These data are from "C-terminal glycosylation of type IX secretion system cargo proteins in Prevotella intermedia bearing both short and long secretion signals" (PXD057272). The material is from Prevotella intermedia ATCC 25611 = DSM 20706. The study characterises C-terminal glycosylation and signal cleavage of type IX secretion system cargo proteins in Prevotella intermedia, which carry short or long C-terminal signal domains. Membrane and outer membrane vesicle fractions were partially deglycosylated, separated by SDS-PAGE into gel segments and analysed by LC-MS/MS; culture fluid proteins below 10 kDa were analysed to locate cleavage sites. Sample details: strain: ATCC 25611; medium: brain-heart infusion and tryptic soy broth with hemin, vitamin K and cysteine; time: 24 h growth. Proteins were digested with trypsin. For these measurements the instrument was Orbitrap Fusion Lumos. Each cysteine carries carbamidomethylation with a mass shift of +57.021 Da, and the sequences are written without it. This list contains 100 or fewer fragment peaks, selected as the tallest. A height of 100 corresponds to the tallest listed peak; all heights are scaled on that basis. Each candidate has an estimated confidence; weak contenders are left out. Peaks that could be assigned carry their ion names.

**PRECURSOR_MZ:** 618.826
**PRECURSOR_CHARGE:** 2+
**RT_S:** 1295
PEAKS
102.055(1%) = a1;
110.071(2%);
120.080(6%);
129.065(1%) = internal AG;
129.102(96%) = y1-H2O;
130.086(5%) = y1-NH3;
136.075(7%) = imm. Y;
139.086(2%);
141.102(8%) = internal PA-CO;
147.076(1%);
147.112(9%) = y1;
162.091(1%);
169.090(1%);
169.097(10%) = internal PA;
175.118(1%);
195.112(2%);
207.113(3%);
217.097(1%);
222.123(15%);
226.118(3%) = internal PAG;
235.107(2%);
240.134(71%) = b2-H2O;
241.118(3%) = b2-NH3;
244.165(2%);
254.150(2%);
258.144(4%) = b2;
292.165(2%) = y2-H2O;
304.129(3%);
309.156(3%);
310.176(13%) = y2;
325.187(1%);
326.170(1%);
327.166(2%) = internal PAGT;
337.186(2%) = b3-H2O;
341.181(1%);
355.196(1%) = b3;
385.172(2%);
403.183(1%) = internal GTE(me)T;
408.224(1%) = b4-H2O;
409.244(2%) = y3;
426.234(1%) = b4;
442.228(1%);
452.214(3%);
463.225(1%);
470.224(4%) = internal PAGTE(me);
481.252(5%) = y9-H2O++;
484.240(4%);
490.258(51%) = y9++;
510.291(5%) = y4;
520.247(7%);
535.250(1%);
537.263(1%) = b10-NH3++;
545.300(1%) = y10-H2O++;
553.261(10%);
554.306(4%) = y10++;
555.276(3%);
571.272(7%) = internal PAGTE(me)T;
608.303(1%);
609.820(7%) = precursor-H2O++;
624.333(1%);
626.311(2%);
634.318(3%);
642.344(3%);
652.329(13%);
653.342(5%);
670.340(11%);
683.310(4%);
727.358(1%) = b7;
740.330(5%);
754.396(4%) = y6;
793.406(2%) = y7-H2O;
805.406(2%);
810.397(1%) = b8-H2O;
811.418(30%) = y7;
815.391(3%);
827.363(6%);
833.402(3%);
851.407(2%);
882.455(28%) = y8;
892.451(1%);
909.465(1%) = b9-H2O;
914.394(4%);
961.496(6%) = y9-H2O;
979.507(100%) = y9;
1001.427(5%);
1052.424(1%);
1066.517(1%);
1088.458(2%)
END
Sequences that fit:
#1 EKPAGTE(me)TVYK: high
Modified residues: methylation on E7
Calculated mass: 1235.6398 Da
Bond coverage: 9 of 10